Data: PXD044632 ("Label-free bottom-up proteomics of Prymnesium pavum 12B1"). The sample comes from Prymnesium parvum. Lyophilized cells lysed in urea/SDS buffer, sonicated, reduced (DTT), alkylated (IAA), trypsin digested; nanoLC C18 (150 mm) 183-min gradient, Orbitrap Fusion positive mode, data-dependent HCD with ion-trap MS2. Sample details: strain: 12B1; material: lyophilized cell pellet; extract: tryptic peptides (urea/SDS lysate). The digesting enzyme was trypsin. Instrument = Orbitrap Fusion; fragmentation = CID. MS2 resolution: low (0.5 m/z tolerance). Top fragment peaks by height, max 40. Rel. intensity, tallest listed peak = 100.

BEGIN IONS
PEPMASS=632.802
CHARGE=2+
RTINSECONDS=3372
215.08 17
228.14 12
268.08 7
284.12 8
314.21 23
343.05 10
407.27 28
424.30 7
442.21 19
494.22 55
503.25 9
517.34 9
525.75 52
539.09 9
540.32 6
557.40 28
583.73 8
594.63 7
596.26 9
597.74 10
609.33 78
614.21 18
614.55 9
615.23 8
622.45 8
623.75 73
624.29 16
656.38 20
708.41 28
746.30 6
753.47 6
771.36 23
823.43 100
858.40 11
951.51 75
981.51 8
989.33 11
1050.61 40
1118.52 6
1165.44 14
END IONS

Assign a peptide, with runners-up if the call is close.
VDVQDVDSPYK (prob. 99%)

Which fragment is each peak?
m/z 215.08: b2
m/z 314.21: b3
m/z 407.27: y3
m/z 424.30: b4-H2O
m/z 442.21: b4
m/z 494.22: y4
m/z 525.75: y9++
m/z 557.40: b5
m/z 609.33: y5
m/z 623.75: prec-H2O++
m/z 656.38: b6
m/z 708.41: y6
m/z 753.47: b7-H2O
m/z 771.36: b7
m/z 823.43: y7
m/z 858.40: b8
m/z 951.51: y8
m/z 1050.61: y9
m/z 1118.52: b10
m/z 1165.44: y10

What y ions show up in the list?
y3, y4, y5, y6, y7, y8, y9 and y10.

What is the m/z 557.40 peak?
m/z: 557.40 | Ion: b5 | Description: the first 5 residues (VDVQD), charge 1+

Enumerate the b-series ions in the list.
b2, b3, b4, b5, b6, b7, b8 and b10.